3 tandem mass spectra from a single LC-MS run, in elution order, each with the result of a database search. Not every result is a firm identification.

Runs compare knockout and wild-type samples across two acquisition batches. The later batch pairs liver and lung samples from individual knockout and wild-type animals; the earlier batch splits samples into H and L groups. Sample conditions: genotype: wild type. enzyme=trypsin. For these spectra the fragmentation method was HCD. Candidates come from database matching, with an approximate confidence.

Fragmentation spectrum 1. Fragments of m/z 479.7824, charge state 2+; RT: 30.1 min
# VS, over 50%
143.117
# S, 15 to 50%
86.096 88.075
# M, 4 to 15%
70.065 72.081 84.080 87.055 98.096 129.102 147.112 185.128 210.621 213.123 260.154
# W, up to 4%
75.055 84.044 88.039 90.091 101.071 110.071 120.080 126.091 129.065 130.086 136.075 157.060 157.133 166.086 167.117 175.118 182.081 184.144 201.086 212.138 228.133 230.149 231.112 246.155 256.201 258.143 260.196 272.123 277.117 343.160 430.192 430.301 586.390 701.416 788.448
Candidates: {"(cam)-LSDGVAVLK": 0.75}
Precursor neutral mass: 957.550 Da
Matched peaks:
* 72.081 = immonium V
* 84.080 = immonium K-NH3
* 86.096 = immonium L/I
* 88.039 = immonium D
* 129.102 = y1-H2O
* 130.086 = y1-NH3
* 143.117 = a1
* 147.112 = y1
* 228.133 = int GVA
* 230.149 = a2
* 258.143 = b2
* 260.196 = y2
* 272.123 = int DGV
* 343.160 = int DGVA
* 430.192 = b4
* 430.301 = y4
* 586.390 = y6
* 701.416 = y7
* 788.448 = y8

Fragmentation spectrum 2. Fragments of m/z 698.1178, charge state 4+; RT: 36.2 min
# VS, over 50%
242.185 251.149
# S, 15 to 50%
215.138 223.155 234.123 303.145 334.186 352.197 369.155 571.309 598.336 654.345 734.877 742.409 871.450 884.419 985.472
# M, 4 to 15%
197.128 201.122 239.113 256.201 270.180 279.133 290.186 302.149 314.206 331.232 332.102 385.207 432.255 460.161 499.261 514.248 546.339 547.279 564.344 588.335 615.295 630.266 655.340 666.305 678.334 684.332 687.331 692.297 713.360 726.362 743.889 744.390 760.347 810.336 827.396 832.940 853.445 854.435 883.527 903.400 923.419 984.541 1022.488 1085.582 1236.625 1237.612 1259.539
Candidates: {"IHTIVISVQHNEDITLEAM(cam)QEALK": 0.20, "IHTIVISVQH(cam)NEDITLEAMQEALK": 0.10, "IHTIVISVQHNEDITLE(cam)AMQEALK": 0.05}
The peaks do not settle the modification site.
Precursor neutral mass: 2788.442 Da
Matched peaks (top candidate):
* 223.155 = a2
* 242.185 = y2-H2O
* 251.149 = b2
* 314.206 = y3-NH3
* 331.232 = y3
* 334.186 = b3-H2O
* 352.197 = b3
* 546.339 = b5-H2O
* 564.344 = b5
* 571.309 = y5-NH3
* 588.335 = y5
* 734.877 = b13-H2O^2
* 743.889 = b13^2
* 744.390 = b13^2 M+1

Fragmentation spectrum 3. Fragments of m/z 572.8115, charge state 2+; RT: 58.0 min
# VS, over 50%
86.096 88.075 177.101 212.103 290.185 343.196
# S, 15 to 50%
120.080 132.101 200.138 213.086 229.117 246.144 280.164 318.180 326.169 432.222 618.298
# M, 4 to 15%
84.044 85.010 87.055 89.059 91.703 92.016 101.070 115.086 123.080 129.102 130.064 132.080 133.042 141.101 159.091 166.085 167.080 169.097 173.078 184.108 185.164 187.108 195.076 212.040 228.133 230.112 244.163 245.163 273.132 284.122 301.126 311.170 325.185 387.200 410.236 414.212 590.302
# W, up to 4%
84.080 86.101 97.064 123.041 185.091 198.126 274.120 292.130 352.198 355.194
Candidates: {"(cam)-FLNWIAPNL": 0.75}
Precursor neutral mass: 1143.608 Da
Matched peaks:
* 86.096 = immonium L/I
* 87.055 = immonium N
* 120.080 = immonium F
* 132.101 = y1
* 141.101 = int AP-CO
* 159.091 = immonium W
* 169.097 = int AP
* 177.101 = a1
* 184.108 = int PN-CO
* 212.103 = int PN
* 228.133 = y2-H2O
* 229.117 = y2-NH3
* 246.144 = y2
* 273.132 = int NW-CO
* 290.185 = a2
* 301.126 = int NW
* 318.180 = b2
* 325.185 = y3-H2O
* 326.169 = y3-NH3
* 343.196 = y3
* 414.212 = b3-H2O
* 432.222 = b3
* 590.302 = a4
* 618.298 = b4